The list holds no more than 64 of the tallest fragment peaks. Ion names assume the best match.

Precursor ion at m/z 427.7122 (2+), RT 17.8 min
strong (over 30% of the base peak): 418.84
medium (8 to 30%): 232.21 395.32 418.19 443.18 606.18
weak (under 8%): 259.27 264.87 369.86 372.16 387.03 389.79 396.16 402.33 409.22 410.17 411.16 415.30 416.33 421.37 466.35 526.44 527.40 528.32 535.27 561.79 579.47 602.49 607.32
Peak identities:
ion	m/z
y2 +GR	232.21
y3 +Y	395.32
y4 +A	466.35
y5 +L	579.47
b3-NH3	372.16
b4-NH3	443.18
b5-NH3	606.18
prec-H2O^2+	418.84
y3 13C	396.16
b5-NH3 13C	607.32
Hits: {"QM[Oxidation]LAYGR": "near certain"}
Precursor mass error: -2.1 ppm; Bonds covered: 4 of 6; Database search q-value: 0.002

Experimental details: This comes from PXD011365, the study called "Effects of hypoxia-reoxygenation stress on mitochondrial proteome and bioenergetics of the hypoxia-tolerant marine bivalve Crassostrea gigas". Source species: Magallana gigas. The peptides result from digestion with trypsin. Fragmentation used: CID. The fragment scans are low resolution (about ±0.5 m/z).